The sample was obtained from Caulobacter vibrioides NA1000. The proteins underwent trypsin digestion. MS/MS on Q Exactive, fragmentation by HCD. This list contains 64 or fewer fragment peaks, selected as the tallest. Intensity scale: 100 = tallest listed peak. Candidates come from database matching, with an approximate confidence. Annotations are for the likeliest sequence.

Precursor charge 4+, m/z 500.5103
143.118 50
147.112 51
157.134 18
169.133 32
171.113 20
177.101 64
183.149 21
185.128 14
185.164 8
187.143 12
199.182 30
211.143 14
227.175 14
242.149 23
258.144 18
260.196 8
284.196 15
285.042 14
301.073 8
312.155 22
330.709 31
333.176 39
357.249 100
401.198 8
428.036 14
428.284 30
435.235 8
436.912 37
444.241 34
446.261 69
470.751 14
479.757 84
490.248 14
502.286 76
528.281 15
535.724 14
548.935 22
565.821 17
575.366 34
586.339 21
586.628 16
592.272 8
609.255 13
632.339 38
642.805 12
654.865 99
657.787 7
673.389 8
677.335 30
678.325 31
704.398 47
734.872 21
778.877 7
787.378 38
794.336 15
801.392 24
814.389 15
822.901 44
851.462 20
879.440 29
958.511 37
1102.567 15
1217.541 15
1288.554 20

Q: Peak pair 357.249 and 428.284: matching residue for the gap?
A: That is a gap of 71.035, so it matches alanine (A) (residue mass 71.037).

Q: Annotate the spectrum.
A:
- y1, 147.112
- y2, 260.196
- y3, 357.249
- y4, 428.284
- y6, 704.398
- y7, 851.462
- y9, 1102.567
- y11^2, 677.335
- y13^2, 787.378
- y14^2, 822.901
- y14^3, 548.935
- y15^2, 879.440
- y15^3, 586.628
- b3, 242.149
- y14-17^2, 814.389
- int. GIL, 284.196

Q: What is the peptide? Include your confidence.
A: AGILAGYHNHNFEFAPLK
Estimated probability: 99%

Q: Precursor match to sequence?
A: The error is +0.5 ppm relative to the theoretical m/z of 500.5101.

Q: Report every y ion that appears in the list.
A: y1, y2, y3, y4, y6, y7, y9, y11, y13, y14 and y15.

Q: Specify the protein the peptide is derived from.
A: Xylose isomerase family protein (CCNA_01701, A0A0H3C817), residues 187 to 204.

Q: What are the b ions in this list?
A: b3.